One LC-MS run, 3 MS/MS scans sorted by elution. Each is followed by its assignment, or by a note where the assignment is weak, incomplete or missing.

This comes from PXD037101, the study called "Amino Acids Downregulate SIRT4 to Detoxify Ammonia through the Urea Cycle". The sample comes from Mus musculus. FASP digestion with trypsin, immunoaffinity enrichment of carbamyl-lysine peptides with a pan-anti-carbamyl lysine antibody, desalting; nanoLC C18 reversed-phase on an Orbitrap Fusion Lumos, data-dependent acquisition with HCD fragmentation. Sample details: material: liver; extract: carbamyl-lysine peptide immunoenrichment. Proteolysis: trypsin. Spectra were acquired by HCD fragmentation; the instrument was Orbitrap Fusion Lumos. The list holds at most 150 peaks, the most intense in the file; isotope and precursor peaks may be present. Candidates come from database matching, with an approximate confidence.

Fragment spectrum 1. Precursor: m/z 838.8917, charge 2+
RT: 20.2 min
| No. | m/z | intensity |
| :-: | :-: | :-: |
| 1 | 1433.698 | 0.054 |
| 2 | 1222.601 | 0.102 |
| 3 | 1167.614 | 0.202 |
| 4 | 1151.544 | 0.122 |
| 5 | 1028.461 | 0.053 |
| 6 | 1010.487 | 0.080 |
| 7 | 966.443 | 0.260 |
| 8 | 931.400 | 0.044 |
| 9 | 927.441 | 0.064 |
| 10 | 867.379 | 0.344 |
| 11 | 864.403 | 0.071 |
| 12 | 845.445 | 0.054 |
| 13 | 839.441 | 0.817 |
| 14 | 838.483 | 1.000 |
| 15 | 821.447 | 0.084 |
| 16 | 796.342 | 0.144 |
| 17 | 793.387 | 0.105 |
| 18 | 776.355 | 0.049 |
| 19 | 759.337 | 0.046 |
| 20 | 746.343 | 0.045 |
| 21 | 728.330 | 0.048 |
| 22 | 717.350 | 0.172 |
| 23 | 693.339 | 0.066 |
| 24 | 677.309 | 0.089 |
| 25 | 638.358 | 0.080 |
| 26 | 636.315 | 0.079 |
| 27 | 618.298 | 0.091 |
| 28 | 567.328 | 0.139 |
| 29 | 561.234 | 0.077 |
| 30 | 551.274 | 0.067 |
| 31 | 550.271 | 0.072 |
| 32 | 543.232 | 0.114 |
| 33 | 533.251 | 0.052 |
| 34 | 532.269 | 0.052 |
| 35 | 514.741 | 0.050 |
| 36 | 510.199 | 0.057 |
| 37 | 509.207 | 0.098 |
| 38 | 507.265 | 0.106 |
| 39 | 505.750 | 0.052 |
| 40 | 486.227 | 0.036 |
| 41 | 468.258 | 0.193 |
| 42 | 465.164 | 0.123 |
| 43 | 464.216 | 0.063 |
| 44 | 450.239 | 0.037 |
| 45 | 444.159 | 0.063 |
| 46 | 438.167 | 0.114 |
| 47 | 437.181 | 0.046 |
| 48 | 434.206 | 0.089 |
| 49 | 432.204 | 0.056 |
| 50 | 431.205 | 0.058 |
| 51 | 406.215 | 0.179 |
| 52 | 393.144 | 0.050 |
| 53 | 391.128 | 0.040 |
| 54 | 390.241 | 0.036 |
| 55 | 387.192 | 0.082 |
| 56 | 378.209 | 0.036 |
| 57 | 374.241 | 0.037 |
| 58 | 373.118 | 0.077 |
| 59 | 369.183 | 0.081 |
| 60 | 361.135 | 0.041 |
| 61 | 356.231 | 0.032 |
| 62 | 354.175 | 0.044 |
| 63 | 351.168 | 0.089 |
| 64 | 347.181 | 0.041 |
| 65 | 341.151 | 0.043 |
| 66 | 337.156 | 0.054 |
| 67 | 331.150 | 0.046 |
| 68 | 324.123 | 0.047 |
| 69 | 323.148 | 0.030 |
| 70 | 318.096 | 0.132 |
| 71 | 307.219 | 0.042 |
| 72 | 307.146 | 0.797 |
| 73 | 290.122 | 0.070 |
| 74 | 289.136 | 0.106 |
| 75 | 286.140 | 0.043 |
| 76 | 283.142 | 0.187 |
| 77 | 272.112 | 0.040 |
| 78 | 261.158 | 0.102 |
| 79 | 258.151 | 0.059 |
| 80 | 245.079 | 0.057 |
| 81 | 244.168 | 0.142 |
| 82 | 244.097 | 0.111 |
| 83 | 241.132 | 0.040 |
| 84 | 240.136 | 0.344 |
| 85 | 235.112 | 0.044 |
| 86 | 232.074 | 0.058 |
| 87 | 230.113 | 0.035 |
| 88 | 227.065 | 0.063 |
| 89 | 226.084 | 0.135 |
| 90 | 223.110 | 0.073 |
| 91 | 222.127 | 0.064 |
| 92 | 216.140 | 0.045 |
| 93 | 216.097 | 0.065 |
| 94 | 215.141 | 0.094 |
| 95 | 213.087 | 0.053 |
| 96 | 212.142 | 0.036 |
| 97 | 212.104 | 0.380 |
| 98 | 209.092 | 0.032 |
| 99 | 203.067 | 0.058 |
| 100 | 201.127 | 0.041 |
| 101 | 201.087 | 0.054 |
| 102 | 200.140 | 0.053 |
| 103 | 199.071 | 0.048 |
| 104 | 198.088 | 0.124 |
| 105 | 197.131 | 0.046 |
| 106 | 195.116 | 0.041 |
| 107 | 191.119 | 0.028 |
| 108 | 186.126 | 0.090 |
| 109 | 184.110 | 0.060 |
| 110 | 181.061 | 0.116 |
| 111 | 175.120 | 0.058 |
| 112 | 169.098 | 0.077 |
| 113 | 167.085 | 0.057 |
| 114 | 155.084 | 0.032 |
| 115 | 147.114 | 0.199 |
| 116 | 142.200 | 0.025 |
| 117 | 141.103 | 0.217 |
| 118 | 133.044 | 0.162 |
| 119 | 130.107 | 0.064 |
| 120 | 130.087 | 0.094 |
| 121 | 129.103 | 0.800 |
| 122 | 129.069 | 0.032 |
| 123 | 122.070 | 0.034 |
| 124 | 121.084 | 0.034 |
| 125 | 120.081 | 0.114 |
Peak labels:
147.114 → y1 +K
307.146 → y2 +C(cam)
406.215 → y3 +V
507.265 → y4 +T
636.315 → y5 +E
796.342 → y6 +C(cam)
867.379 → y7 +A
966.443 → y8 +V
1222.601 → y10 +AK(cam)
1433.698 → y12 +PN
717.350 → y12 2+
244.097 → b2 +QD
341.151 → b3 +P
129.103 → y1-H2O
130.087 → y1-NH3
289.136 → y2-H2O
290.122 → y2-NH3
618.298 → y5-H2O
226.084 → b2-H2O
227.065 → b2-NH3
324.123 → b3-NH3
437.181 → b4-H2O
438.167 → b4-NH3
509.207 → b5-NH3
693.339 → b6-H2O
793.387 → b7-NH3
677.309 → b12-NH3 2+
216.097 → a2
283.142 → int(PNA)
356.231 → int(AK(cam)V)
373.118 → int(C(cam)ET-H2O)
391.128 → int(C(cam)ET)
468.258 → int(PNAK(cam))
567.328 → int(PNAK(cam)V)
133.044 → imm. C(cam)
130.107 → y1-H2O isotope
Proposed sequence: QDPNAK(cam)VAC(cam)ETVC(cam)K
Conf.: 75%

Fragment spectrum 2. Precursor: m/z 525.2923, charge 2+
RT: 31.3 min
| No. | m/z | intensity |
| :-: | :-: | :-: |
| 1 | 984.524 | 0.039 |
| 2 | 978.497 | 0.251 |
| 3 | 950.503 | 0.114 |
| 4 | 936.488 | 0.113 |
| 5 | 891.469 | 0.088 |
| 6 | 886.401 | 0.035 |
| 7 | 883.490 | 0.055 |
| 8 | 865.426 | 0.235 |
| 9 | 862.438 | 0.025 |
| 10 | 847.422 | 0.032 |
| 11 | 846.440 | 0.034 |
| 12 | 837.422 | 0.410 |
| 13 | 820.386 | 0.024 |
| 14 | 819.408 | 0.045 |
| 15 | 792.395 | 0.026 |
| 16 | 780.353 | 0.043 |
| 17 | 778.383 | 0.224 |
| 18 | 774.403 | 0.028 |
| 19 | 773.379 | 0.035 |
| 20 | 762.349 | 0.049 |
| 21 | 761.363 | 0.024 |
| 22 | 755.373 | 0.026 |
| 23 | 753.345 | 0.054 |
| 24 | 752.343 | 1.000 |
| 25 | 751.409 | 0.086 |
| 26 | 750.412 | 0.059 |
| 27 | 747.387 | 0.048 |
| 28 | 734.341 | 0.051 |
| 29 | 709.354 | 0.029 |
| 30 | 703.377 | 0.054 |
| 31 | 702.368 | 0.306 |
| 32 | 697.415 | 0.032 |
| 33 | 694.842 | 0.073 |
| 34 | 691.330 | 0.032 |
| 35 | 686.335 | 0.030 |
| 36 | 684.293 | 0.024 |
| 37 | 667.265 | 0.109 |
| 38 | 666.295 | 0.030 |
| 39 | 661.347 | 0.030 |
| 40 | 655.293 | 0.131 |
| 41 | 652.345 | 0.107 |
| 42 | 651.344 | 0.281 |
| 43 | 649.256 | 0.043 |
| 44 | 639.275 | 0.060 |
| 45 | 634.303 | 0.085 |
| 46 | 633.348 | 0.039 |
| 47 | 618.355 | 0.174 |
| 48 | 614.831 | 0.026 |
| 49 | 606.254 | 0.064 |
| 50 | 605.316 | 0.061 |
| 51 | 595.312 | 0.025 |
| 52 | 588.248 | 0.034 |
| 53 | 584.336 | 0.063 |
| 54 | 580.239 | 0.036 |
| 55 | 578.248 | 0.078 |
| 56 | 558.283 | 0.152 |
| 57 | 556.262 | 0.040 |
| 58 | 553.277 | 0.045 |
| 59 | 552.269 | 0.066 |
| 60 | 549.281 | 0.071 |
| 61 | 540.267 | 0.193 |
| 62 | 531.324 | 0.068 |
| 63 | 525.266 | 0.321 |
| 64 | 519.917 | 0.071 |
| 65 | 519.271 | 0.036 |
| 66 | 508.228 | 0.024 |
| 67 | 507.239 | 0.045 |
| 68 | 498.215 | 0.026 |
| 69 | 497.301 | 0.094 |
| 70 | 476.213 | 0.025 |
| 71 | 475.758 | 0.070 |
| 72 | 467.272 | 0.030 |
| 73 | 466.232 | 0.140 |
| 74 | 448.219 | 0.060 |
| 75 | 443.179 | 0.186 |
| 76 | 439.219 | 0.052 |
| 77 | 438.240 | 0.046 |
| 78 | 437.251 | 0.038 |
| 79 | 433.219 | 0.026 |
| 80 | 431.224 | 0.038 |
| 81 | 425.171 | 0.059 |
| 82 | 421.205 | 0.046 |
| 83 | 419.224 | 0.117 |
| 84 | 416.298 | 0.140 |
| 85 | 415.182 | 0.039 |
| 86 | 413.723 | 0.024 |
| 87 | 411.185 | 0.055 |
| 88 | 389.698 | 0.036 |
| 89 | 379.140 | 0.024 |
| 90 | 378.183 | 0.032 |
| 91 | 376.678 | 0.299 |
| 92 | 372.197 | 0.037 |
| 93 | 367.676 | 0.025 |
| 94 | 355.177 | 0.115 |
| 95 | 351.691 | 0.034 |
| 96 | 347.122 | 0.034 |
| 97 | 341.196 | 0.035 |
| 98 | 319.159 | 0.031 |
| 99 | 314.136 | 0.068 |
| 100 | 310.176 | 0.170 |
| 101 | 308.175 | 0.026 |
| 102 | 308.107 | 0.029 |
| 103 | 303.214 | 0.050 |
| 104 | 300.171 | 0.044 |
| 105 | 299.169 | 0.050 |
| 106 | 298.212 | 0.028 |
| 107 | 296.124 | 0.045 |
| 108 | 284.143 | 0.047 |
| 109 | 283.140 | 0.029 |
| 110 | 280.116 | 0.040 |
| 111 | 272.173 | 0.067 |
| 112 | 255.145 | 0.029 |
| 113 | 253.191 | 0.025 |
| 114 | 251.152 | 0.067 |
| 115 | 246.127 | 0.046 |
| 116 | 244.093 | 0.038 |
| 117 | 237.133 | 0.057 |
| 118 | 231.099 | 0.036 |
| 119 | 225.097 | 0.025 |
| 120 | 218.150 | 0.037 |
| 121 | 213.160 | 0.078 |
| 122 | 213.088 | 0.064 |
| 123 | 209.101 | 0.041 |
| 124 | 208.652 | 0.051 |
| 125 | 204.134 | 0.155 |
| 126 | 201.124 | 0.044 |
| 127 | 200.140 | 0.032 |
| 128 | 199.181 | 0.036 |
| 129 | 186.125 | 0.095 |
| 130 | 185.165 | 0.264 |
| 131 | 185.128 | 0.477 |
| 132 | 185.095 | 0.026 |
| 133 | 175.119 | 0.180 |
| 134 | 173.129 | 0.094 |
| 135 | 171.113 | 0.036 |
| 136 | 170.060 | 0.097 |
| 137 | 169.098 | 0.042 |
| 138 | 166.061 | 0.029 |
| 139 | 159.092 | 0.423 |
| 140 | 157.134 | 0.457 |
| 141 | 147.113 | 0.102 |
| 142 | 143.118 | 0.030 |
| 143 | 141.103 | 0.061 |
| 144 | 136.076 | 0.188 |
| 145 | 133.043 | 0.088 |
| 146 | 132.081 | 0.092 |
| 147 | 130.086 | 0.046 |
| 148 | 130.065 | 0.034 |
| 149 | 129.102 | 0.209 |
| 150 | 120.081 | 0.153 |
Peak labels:
147.113 → y1 +K
204.134 → y2 +G
319.159 → y3 +D
466.232 → y4 +F
651.344 → y5 +K(cam)
837.422 → y6 +W
419.224 → y6 2+
950.503 → y7 +L
475.758 → y7 2+
213.160 → b2 +VL
846.440 → b6
129.102 → y1-H2O
130.086 → y1-NH3
186.125 → y2-H2O
448.219 → y4-H2O
633.348 → y5-H2O
819.408 → y6-H2O
820.386 → y6-NH3
185.165 → a2
519.271 → int(WK(cam)F)
120.081 → imm. F
159.092 → imm. W
652.345 → y5 isotope
Proposed sequence: VLWK(cam)FDGK
Conf.: 90%
Explained intensity: 23% | Bond coverage: 7 of 7 | Residues whose order the peaks leave open: none

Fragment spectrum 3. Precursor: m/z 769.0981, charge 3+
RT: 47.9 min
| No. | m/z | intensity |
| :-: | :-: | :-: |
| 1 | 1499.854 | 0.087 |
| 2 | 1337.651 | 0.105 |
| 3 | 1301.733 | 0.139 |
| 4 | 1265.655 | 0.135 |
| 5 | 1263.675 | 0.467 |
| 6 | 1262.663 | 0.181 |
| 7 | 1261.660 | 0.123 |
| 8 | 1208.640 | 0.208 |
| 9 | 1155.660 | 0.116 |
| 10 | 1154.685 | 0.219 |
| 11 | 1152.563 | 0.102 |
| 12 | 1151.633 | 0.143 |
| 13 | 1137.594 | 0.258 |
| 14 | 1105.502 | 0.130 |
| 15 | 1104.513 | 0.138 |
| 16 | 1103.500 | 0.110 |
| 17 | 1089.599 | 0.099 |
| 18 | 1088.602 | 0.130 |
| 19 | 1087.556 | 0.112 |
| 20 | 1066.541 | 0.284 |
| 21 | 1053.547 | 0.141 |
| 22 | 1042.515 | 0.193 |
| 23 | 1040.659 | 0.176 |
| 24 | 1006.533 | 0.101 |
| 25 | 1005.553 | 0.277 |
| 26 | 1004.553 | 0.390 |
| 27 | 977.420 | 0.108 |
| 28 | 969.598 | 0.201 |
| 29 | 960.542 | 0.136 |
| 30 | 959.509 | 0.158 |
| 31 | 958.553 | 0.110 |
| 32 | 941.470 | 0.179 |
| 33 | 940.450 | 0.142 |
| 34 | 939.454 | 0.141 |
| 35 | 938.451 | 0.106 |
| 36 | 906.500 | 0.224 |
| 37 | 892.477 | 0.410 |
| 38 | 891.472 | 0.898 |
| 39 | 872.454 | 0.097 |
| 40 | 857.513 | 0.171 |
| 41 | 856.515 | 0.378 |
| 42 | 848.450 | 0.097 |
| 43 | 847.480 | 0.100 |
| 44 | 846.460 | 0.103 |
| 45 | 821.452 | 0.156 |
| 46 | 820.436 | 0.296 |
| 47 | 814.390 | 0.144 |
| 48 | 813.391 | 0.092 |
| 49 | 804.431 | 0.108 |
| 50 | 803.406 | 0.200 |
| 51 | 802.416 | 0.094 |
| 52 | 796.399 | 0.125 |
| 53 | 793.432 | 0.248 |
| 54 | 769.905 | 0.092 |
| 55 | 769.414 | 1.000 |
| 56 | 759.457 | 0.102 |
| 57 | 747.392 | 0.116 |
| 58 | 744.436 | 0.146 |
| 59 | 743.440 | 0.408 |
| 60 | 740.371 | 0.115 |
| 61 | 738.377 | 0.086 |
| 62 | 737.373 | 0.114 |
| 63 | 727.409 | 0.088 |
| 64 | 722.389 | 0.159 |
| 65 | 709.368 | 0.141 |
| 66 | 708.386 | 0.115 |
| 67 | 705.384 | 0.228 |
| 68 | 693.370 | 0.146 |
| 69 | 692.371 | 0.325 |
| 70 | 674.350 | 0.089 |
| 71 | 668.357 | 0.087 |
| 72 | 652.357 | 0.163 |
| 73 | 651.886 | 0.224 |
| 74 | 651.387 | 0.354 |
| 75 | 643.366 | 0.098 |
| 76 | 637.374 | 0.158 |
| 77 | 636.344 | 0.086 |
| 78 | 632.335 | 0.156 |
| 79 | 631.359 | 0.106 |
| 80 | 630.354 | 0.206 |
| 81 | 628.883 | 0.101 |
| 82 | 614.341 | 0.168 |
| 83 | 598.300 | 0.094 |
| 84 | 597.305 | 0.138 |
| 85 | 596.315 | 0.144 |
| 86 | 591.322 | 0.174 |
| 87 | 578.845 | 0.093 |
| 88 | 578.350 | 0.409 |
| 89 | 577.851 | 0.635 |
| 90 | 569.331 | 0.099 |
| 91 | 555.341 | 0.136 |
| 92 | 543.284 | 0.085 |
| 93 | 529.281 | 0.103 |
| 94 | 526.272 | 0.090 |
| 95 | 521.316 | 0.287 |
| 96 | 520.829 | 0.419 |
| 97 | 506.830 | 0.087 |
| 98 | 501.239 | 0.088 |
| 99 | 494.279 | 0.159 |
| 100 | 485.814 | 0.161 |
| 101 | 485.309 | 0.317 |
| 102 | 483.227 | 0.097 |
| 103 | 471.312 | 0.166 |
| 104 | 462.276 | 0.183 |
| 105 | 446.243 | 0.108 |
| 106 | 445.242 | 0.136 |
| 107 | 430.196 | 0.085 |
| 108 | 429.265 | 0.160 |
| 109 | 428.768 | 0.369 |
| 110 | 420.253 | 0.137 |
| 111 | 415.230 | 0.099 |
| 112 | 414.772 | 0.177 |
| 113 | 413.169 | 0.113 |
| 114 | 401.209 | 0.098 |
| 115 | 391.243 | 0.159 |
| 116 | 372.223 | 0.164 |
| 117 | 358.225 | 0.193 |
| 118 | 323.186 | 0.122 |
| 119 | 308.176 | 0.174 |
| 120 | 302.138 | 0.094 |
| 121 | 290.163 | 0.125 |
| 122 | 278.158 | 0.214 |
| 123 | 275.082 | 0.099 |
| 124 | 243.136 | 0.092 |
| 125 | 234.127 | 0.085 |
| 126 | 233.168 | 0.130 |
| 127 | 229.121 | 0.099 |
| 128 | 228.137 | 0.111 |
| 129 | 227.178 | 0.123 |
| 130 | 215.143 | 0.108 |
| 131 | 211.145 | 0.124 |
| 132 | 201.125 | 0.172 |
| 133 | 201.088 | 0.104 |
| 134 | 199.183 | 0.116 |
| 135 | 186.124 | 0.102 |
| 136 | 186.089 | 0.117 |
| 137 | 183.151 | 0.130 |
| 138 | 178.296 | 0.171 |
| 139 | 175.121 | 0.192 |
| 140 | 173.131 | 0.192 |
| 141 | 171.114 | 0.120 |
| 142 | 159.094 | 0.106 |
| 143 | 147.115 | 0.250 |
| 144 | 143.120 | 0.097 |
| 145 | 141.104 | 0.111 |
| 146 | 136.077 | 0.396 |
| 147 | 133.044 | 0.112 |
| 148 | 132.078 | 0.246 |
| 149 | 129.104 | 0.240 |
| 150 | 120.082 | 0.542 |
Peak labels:
147.115 → y1 +K
278.158 → y2 +M
391.243 → y3 +L
462.276 → y4 +A
591.322 → y5 +E
692.371 → y6 +T
820.436 → y7 +Q
891.472 → y8 +A
1004.553 → y9 +L
1151.633 → y10 +F
1265.655 → y11 +N
171.114 → b2 +GL
308.176 → b3 +H
445.242 → b4 +H
630.354 → b5 +K(cam)
743.440 → b6 +I
372.223 → b6 2+
856.515 → b7 +L
428.768 → b7 2+
969.598 → b8 +L
485.309 → b8 2+
1040.659 → b9 +A
520.829 → b9 2+
1154.685 → b10 +N
577.851 → b10 2+
651.387 → b11 2+ +F
129.104 → y1-H2O
674.350 → y6-H2O
802.416 → y7-H2O
803.406 → y7-NH3
290.163 → b3-H2O
420.253 → b7-NH3 2+
569.331 → b10-NH3 2+
143.120 → a2
186.089 → int(AN)
199.183 → int(IL-CO)
201.088 → int(EA)
227.178 → int(IL)
302.138 → int(TEA)
323.186 → int(HK(cam))
430.196 → int(AQTE)
446.243 → int(LANF)
120.082 → imm. F
429.265 → b7 2+ isotope
485.814 → b8 2+ isotope
578.350 → b10 2+ isotope
631.359 → b5 isotope
651.886 → b11 2+ isotope
693.370 → y6 isotope
857.513 → b7 isotope
892.477 → y8 isotope
1005.553 → y9 isotope
Proposed sequence: GLHHK(cam)ILLANFLAQTEALMK
Conf.: 70%